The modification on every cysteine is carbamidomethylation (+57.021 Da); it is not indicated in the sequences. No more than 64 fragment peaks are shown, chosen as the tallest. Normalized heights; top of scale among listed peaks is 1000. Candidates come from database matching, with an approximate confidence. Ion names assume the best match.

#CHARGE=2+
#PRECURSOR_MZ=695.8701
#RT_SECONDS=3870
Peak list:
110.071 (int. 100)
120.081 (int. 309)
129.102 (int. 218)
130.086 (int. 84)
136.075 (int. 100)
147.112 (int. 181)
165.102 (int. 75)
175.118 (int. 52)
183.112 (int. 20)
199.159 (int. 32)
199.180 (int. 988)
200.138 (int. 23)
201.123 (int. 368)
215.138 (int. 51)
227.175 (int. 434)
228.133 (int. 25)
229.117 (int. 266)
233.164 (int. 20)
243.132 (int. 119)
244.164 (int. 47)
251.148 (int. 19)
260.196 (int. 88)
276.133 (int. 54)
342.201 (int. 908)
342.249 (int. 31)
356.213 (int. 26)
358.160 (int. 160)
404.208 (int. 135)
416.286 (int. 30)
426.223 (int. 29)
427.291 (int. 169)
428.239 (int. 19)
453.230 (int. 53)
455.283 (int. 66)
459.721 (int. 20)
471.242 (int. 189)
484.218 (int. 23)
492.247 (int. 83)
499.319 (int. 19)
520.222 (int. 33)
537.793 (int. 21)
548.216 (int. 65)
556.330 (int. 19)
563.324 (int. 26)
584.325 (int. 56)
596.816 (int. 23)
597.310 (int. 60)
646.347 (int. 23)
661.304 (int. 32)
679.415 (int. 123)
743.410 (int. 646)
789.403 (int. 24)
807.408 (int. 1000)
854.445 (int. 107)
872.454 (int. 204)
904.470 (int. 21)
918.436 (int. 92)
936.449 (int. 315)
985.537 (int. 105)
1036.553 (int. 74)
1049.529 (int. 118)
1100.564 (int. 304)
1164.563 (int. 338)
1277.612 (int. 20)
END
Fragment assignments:
| m/z | ion |
|---|---|
| 147.112 | y1+ +K |
| 260.196 | y2+ +L |
| 416.286 | y4+ +GV |
| 563.324 | y5+ +M[Oxidation] |
| 807.408 | y7+ +PM[Oxidation] |
| 404.208 | y7++ |
| 936.449 | y8+ +E |
| 1049.529 | y9+ +I |
| 1164.563 | y10+ +D |
| 227.175 | b2+ +LL |
| 342.201 | b3+ +D |
| 455.283 | b4+ +I |
| 584.325 | b5+ +E |
| 129.102 | y1-H2O+ |
| 130.086 | y1-NH3+ |
| 499.319 | y5-CH4SO+ |
| 743.410 | y7-CH4SO+ |
| 872.454 | y8-CH4SO+ |
| 918.436 | y8-H2O+ |
| 459.721 | y8-H2O++ |
| 985.537 | y9-CH4SO+ |
| 1100.564 | y10-CH4SO+ |
| 199.180 | a2+ |
| 427.291 | a4+ |
| 556.330 | a5+ |
| 201.123 | internal-LD-CO |
| 215.138 | internal-IE-CO |
| 229.117 | internal-LD |
| 243.132 | internal-IE |
| 358.160 | internal-DIE |
| 471.242 | internal-LDIE |
| 548.216 | internal-PM[Oxidation]M[Oxidation]GV |
| 661.304 | internal-PM[Oxidation]M[Oxidation]GVL |
Potential peptides: {"LLDIEPM[Oxidation]M[Oxidation]GVLK": "confident, 99%"}
PTMs: oxidation on M7 and oxidation on M8 | Error: +0.6 ppm | Matched intensity: 82% | Protein's organism: Nasonia vitripennis | Precursor neutral mass: 1389.726 Da | Order not shown by the fragments: P6-M7, G9-V10

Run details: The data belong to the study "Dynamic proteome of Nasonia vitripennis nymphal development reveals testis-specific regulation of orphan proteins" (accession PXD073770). Organism(s): Nasonia vitripennis. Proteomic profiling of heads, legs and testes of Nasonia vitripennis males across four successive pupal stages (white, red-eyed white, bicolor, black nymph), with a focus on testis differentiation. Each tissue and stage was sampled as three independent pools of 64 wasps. Digested with trypsin. These spectra were measured on Q Exactive HF.